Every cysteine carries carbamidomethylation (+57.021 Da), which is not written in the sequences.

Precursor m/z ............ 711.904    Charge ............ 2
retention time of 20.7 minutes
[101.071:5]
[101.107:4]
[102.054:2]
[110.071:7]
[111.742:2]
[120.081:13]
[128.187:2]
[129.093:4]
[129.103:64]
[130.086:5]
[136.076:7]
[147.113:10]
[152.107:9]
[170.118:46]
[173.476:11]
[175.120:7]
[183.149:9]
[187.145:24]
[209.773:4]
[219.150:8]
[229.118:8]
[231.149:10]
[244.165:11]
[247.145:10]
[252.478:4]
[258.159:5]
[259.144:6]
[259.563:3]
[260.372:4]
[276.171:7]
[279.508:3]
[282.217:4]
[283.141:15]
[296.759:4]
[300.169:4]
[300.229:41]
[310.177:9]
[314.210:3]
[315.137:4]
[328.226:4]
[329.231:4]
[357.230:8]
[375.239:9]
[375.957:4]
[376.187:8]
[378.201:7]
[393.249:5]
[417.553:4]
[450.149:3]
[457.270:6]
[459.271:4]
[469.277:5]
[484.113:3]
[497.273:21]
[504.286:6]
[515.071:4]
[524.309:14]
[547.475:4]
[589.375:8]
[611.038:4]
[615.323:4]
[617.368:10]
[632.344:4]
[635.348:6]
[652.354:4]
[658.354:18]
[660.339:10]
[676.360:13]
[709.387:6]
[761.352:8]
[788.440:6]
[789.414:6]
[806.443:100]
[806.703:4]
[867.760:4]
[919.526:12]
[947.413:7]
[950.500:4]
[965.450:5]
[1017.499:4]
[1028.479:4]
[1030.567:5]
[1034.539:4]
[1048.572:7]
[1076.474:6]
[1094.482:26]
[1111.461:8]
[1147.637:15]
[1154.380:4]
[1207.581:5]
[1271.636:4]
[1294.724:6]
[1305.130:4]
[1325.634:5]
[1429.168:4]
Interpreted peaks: 147.113: y1 +K, 310.177: y2 +Y, 524.309: y3 +K[hydroxyisobutyryl], 709.387: y5 +GQ, 806.443: y6 +P, 919.526: y7 +I, 1048.572: y8 +E, 1147.637: y9 +V, 1294.724: y10 +F, 276.171: b2 +KF, 375.239: b3 +V, 504.286: b4 +E, 617.368: b5 +I, 129.103: y1-H2O, 130.086: y1-NH3, 635.348: y4-NH3, 789.414: y6-NH3, 1030.567: y8-H2O, 258.159: b2-H2O, 259.144: b2-NH3, 357.230: b3-H2O, 101.107: a1, 589.375: a5, 283.141: PGQ internal, 376.187: FVE internal, 497.273: PGQK[hydroxyisobutyryl] internal, 660.339: PGQK[hydroxyisobutyryl]Y internal, 101.071: imm Q, 102.054: imm E, 120.081: imm F, 136.076: imm Y
Assignment: KFVEIPGQK[hydroxyisobutyryl]YK
How sure: 0.90
Modifications: hydroxyisobutyrylation on K9
Theoretical neutral mass: 1421.7919 Da
Matched intensity: 47%
Bonds covered: 9 of 10
Protein: Lupus La protein homolog (Ssb, P32067)
Protein's organism: Mus musculus
Order not shown by the fragments: G7-Q8

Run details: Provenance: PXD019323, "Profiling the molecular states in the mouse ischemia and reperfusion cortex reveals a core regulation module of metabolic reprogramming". The sample comes from Mus musculus. enzyme=trypsin. Run on Q Exactive Plus, fragmented with HCD.